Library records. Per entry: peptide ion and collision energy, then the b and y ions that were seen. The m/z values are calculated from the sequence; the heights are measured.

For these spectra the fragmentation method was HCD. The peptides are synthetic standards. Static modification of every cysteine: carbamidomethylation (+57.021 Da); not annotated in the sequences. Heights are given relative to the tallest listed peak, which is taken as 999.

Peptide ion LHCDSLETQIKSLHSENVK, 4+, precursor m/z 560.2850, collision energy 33
[147.113, 481] <y1>;[246.181, 111] <y2>;[251.150, 999] <b2>;[307.124, 74] <b5 2+>;[357.182, 166] <y6 2+>;[360.224, 111] <y3>;[411.181, 111] <b3>;[413.725, 55] <y7 2+>;[457.241, 111] <y8 2+>;[461.925, 351] <y12 3+>
[489.267, 74] <y4>;[521.288, 407] <y9 2+>;[526.208, 92] <b4>;[576.299, 666] <y5>;[577.830, 444] <y10 2+>;[613.240, 611] <b5>;[641.859, 148] <y11 2+>;[663.330, 185] <b11 2+>;[664.986, 55] <b17 3+>;[692.383, 684] <y12 2+>
[706.846, 111] <b12 2+>;[709.016, 111] <y18 3+>;[713.358, 278] <y6>;[726.324, 370] <b6>;[756.904, 462] <y13 2+>;[826.442, 111] <y7>;[855.367, 259] <b7>;[856.963, 240] <y15 2+>;[913.474, 462] <y8>;[914.476, 166] <y16 2+>
[1041.569, 204] <y9>;[1084.473, 92] <b9>;[1154.653, 74] <y10>

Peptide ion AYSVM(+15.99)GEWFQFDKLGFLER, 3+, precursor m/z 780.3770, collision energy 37
[175.119, 420] <y1>;[235.108, 569] <b2>;[304.162, 110] <y2>;[322.140, 300] <b3>;[417.246, 140] <y3>;[431.761, 30] <y7 2+>;[562.809, 50] <y9 2+>;[564.314, 150] <y4>;[621.336, 999] <y5>;[626.838, 80] <y10 2+>
[700.372, 190] <y11 2+>;[734.420, 679] <y6>;[793.412, 200] <y12 2+>;[857.933, 40] <y13 2+>;[862.515, 799] <y7>;[886.444, 150] <y14 2+>;[959.961, 80] <y15 2+>;[977.541, 529] <y8>;[1124.610, 819] <y9>;[1252.668, 549] <y10>
[1399.737, 450] <y11>;[1585.816, 200] <y12>;[1771.880, 90] <y14>

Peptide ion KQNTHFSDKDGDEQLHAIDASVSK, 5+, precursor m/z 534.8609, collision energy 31
[147.113, 439] <y1>;[234.145, 889] <y2>;[305.159, 219] <b5 2+>;[333.213, 158] <y3>;[360.200, 24] <y7 2+>;[371.204, 37] <b3>;[378.693, 73] <b6 2+>;[401.191, 85] <b10 3+>;[420.245, 207] <y4>;[422.209, 24] <b7 2+>
[458.541, 85] <b12 3+>;[472.251, 85] <b4>;[479.723, 183] <b8 2+>;[491.282, 463] <y5>;[501.555, 85] <b13 3+>;[520.790, 73] <y10 2+>;[543.770, 49] <b9 2+>;[544.241, 207] <b14 3+>;[571.620, 61] <y16 3+>;[581.936, 110] <b15 3+>
[584.820, 49] <y11 2+>;[601.283, 97] <b10 2+>;[606.309, 999] <y6>;[609.310, 268] <b5>;[609.962, 73] <y17 3+>;[627.622, 219] <b16 3+>;[629.794, 37] <b11 2+>;[638.973, 317] <y18 3+>;[649.341, 231] <y12 2+>;[651.301, 280] <b17 3+>
[687.308, 73] <b12 2+>;[687.996, 439] <y19 3+>;[688.996, 158] <b18 3+>;[706.854, 85] <y13 2+>;[719.393, 609] <y7>;[727.338, 378] <b19 3+>;[733.682, 37] <y20 3+>;[735.365, 341] <y14 2+>;[751.017, 170] <b20 3+>;[751.829, 110] <b13 2+>
[756.379, 37] <b6>;[767.365, 37] <y21 3+>;[780.028, 134] <b21 3+>;[790.430, 646] <y8>;[792.879, 280] <y15 2+>;[805.379, 24] <y22 3+>;[815.858, 268] <b14 2+>;[843.411, 24] <b7>;[872.400, 195] <b15 2+>;[927.489, 170] <y9>
[940.930, 37] <b16 2+>;[957.956, 24] <y18 2+>;[958.438, 73] <b8>;[976.448, 37] <b17 2+>;[1040.573, 49] <y10>

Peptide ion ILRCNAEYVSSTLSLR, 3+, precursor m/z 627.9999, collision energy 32
[175.119, 110] <y1>;[227.175, 20] <b2>;[288.203, 30] <y2>;[329.179, 10] <b5 2+>;[364.697, 50] <b6 2+>;[375.235, 130] <y3>;[383.277, 20] <b3>;[429.219, 100] <b7 2+>;[488.319, 150] <y4>;[510.750, 80] <b8 2+>
[560.284, 20] <b9 2+>;[589.367, 170] <y5>;[603.800, 20] <b10 2+>;[657.350, 50] <b5>;[676.399, 290] <y6>;[728.387, 140] <b6>;[763.431, 999] <y7>;[828.412, 20] <y14 2+>;[857.430, 559] <b7>;[862.499, 230] <y8>
[884.954, 20] <y15 2+>;[1020.493, 330] <b8>;[1025.563, 130] <y9>;[1119.562, 50] <b9>;[1154.605, 20] <y10>

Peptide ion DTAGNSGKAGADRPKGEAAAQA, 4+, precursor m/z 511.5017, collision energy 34
[217.082, 999] <b2>;[218.114, 300] <y2>;[288.119, 30] <b3>;[289.151, 60] <y3>;[345.140, 40] <b4>;[431.225, 20] <y5>;[480.923, 100] <y15 3+>;[499.930, 10] <y16 3+>;[528.941, 40] <y17 3+>;[557.286, 40] <y11 2+>
[566.955, 10] <y18 3+>;[585.619, 10] <b19 3+>;[585.963, 160] <y19 3+>;[601.281, 30] <b13 2+>;[609.298, 70] <b20 3+>;[609.642, 320] <y20 3+>;[621.315, 20] <y13 2+>;[643.324, 40] <y21 3+>;[651.984, 20] <b21 3+>;[656.834, 30] <y14 2+>
[720.881, 60] <y15 2+>;[742.366, 30] <b16 2+>;[749.392, 50] <y16 2+>;[792.908, 30] <y17 2+>;[842.406, 40] <b18 2+>;[877.924, 40] <b19 2+>;[878.440, 60] <y19 2+>;[913.443, 40] <b20 2+>;[913.959, 30] <y20 2+>

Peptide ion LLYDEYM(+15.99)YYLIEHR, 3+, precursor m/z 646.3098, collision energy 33
[175.119, 370] <y1>;[227.175, 759] <b2>;[277.656, 40] <y4 2+>;[312.178, 799] <y2>;[334.198, 30] <y5 2+>;[390.239, 20] <b3>;[415.730, 40] <y6 2+>;[441.220, 999] <y3>;[497.261, 50] <y7 2+>;[505.266, 30] <b4>
[554.305, 839] <y4>;[570.779, 100] <y8 2+>;[634.308, 60] <b5>;[652.311, 220] <y9 2+>;[667.389, 999] <y5>;[716.832, 160] <y10 2+>;[774.345, 230] <y11 2+>;[797.372, 40] <b6>;[830.452, 889] <y6>;[855.877, 400] <y12 2+>
[912.419, 100] <y13 2+>;[944.407, 50] <b7>;[993.515, 909] <y7>;[1107.470, 40] <b8>;[1140.551, 260] <y8>;[1303.614, 130] <y9>;[1432.657, 40] <y10>;[1547.683, 30] <y11>

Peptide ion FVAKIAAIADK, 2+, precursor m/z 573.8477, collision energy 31
[147.113, 999] <y1>;[247.144, 549] <b2>;[262.140, 370] <y2>;[318.181, 170] <b3>;[333.177, 300] <y3>;[415.261, 140] <y8 2+>;[443.281, 50] <b9 2+>;[446.261, 140] <y4>;[450.779, 669] <y9 2+>;[500.314, 330] <y10 2+>
[559.360, 170] <b5>;[588.335, 529] <y6>;[630.397, 90] <b6>;[701.419, 829] <y7>;[814.519, 120] <b8>;[829.514, 380] <y8>;[900.551, 809] <y9>;[1000.583, 120] <b10>

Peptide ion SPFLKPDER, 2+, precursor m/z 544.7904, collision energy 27
[175.119, 90] <y1>;[185.092, 130] <b2>;[304.162, 999] <y2>;[322.672, 30] <y5 2+>;[332.160, 350] <b3>;[379.214, 20] <y6 2+>;[419.188, 10] <y3>;[445.245, 220] <b4>;[452.748, 290] <y7 2+>;[501.274, 270] <y8 2+>
[516.241, 509] <y4>;[573.340, 110] <b5>;[644.336, 370] <y5>;[757.420, 280] <y6>;[785.419, 440] <b7>;[904.489, 200] <y7>;[914.462, 30] <b8>

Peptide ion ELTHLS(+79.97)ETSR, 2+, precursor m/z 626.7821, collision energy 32
[175.119, 619] <y1>;[243.134, 500] <b2>;[262.151, 170] <y2>;[363.199, 340] <y3>;[455.195, 999] <y7 2+>;[481.241, 420] <b4>;[492.241, 350] <y4>;[505.719, 839] <y8 2+>;[562.261, 430] <y9 2+>;[594.325, 200] <b5>
[659.240, 280] <y5>;[1010.430, 260] <y8>